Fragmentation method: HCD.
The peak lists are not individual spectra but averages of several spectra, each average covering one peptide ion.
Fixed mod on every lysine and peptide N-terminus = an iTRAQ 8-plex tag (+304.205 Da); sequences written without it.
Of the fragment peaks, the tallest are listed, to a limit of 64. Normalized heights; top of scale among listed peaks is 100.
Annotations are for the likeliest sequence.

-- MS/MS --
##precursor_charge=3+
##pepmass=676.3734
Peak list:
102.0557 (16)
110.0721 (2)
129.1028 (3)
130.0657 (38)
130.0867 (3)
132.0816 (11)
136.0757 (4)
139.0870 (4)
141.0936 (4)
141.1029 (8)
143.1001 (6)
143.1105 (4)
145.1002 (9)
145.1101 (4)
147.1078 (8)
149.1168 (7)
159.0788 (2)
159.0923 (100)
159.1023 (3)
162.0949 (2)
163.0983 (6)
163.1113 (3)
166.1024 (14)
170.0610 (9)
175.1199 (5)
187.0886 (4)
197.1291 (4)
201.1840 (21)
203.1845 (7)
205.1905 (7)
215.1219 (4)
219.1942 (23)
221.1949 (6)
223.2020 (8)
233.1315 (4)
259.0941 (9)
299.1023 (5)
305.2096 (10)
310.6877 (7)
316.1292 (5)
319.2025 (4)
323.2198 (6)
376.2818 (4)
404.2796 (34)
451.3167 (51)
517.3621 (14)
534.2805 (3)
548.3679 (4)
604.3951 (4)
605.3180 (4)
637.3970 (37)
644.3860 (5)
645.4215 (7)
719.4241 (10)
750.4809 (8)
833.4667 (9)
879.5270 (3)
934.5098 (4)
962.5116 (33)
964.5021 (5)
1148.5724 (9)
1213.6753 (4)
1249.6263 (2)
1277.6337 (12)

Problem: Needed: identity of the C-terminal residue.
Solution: It is lysine (K).

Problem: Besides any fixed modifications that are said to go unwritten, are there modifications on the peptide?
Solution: No, none.

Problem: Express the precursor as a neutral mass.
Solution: The m/z less the proton mass (1.00728), all multiplied by 3, is 2026.098 Da.

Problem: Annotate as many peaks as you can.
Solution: 451.3167: y1, 637.3970: y2, 319.2025: y2++, 750.4809: y3, 879.5270: y4, 404.2796: b1, 517.3621: b2, 604.3951: b3, 719.4241: b4, 833.4667: b5, 962.5116: b6, 1148.5724: b7, 1277.6337: b8, 310.6877: y2-NH3++, 376.2818: a1, 934.5098: a6, 1249.6263: a8, 316.1292: EW internal, 102.0557: E immonium, 159.0923: W immonium, 305.2096: whole tag

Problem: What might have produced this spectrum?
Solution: {"VLSDNEWEIWK": "99%"}

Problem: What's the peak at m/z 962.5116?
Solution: m/z 962.5116 is b6: the first 6 residues (VLSDNE), charge 1+.

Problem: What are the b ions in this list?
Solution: b1, b2, b3, b4, b5, b6, b7 and b8.